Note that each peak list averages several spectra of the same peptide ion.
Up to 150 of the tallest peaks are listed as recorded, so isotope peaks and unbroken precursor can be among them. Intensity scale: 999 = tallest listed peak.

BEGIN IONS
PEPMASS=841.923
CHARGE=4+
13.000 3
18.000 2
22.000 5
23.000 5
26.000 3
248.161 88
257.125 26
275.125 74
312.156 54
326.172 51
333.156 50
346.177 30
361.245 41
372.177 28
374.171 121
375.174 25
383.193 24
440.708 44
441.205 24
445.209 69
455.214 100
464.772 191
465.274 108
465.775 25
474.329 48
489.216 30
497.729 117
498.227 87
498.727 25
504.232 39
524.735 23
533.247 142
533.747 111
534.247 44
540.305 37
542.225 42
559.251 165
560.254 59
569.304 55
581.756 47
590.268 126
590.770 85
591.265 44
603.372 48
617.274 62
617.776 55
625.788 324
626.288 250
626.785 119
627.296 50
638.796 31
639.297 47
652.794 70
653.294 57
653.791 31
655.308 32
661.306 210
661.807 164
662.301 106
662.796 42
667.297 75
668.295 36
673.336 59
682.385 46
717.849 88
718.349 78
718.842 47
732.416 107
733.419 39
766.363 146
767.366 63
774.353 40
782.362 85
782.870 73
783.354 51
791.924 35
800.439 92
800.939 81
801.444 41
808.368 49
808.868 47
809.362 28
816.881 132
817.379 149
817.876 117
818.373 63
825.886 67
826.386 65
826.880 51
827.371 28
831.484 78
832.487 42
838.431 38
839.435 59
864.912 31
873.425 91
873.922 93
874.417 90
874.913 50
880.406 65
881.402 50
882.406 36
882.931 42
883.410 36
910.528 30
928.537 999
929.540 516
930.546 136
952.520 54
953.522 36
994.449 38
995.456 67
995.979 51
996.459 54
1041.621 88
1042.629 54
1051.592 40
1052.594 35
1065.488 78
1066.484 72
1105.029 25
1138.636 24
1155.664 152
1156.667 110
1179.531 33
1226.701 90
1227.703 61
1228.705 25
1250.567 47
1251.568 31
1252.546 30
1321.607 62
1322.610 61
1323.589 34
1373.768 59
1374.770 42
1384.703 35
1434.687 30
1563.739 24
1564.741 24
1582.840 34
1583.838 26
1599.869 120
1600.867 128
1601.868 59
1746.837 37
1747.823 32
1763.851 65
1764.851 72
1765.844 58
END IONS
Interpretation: HHQTYVNN(deam)AN(deam)AALESLPEFANLPVEELITK, 95%
Calculated mass: 3363.6623 Da; Matched intensity: 49%; Bond coverage: 19 of 29; Taxon: Escherichia coli; Order not shown by the fragments: Q3-T4, N8-A11, A12-E14, S15-L16, P17-E18, T29-K30
Ions assigned:
248.161: y2
361.245: y3
474.329: y4
603.372: y5
732.416: y6
831.484: y7
928.537: y8
464.772: y8²⁺
1041.621: y9
1155.664: y10
1226.701: y11
1373.768: y12
1599.869: y14
800.439: y14²⁺
275.125: b2
504.232: b4
667.297: b5
766.363: b6
880.406: b7
440.708: b7²⁺
1252.546: b11
783.354: b14²⁺
910.528: y8-H2O
1138.636: y10-NH3
1582.840: y14-NH3
791.924: y14-NH3²⁺
489.216: b8-H2O²⁺
524.735: b9-H2O²⁺
774.353: b14-H2O²⁺
639.297: a5
326.172: internal-PVE
333.156: internal-FAN
372.177: internal-EEL
374.171: internal-PEF
445.209: internal-PEFA
455.214: internal-PVEE
559.251: internal-PEFAN
375.174: internal-PEF isotope
441.205: b7²⁺ isotope
465.274: y8²⁺ isotope
465.775: y8²⁺ 2nd isotope
560.254: internal-PEFAN isotope
668.295: b5 isotope
733.419: y6 isotope
767.366: b6 isotope
800.939: y14²⁺ isotope
801.444: y14²⁺ 2nd isotope
832.487: y7 isotope
881.402: b7 isotope
882.406: b7 2nd isotope
883.410: b7 3rd isotope
929.540: y8 isotope
930.546: y8 2nd isotope
1042.629: y9 isotope
1156.667: y10 isotope
1227.703: y11 isotope
1228.705: y11 2nd isotope
1374.770: y12 isotope
1583.838: y14-NH3 isotope
1600.867: y14 isotope
1601.868: y14 2nd isotope

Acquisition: The sample analysed here came from Escherichia coli. For these spectra the fragmentation method was HCD.